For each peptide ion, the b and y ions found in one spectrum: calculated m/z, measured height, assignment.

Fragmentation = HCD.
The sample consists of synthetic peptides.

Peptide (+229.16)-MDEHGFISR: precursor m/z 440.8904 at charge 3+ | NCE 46
1) [175.119 28] (y1)
2) [262.151 11] (y2)
3) [361.211 18] (b1)
4) [371.673 5] (b4++)
5) [375.235 8] (y3)
6) [400.184 2] (b5++)
7) [476.238 100] (b2)
8) [522.303 6] (y4)
9) [579.325 23] (y5)
10) [605.280 28] (b3)
11) [716.384 2] (y6)

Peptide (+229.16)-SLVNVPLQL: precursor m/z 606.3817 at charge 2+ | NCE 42
1) [132.102 5] (y1)
2) [260.160 6] (y2)
3) [317.202 12] (b1)
4) [430.286 25] (b2)
5) [470.297 2] (y4)
6) [529.355 31] (b3)
7) [643.398 100] (b4)
8) [742.466 33] (b5)
9) [839.519 2] (b6)
10) [952.603 1] (b7)

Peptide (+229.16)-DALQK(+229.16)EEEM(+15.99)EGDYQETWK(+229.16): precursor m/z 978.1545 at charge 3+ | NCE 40
1) [345.197 76] (b1)
2) [376.276 100] (y1)
3) [416.234 58] (b2)
4) [507.821 16] (b5++)
5) [529.318 46] (b3)
6) [562.355 60] (y2)
7) [572.342 29] (b6++)
8) [636.864 39] (b7++)
9) [657.377 37] (b4)
10) [663.403 50] (y3)
11) [701.385 39] (b8++)
12) [774.903 2] (b9++)
13) [792.445 27] (y4)
14) [920.504 11] (y5)
15) [925.448 5] (b12++)
16) [1014.635 5] (b5)
17) [1083.567 22] (y6)
18) [1143.677 6] (b6)
19) [1198.594 5] (y7)
20) [1255.616 9] (y8)
21) [1272.720 6] (b7)
22) [1384.658 4] (y9)
23) [1401.763 4] (b8)